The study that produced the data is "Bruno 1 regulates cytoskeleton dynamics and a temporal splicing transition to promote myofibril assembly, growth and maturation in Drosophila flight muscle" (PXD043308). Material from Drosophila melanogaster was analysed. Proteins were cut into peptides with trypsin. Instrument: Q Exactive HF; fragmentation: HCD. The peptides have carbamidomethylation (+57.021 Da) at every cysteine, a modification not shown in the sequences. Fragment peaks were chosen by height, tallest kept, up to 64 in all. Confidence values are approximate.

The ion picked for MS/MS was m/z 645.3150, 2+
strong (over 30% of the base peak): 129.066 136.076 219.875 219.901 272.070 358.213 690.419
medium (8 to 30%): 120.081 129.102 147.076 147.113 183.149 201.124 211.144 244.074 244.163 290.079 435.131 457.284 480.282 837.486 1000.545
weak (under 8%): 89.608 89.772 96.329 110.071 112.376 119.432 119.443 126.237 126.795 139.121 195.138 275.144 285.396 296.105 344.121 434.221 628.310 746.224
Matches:
1. ECYFPIFVSK (99%)
Modified residues: only the fixed ones
Matched intensity: 55%
Bond coverage: 5 of 9
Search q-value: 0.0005
Neutral mass: 1288.615 Da
Order not fixed by the main ion series: E1-C2, P5-I6, F7-S9
Ion assignments: imm. Y = 136.076; y6 = 690.419; b2-18 = 272.070; int(FPI) = 358.213; imm. F = 120.081; y7 = 837.486; y4 = 480.282; b2 = 290.079; y1-18 = 129.102; int(PI) = 211.144; int(PIFV) = 457.284; b3-18 = 435.131; y1 = 147.113; y8 = 1000.545; int(PI-28) = 183.149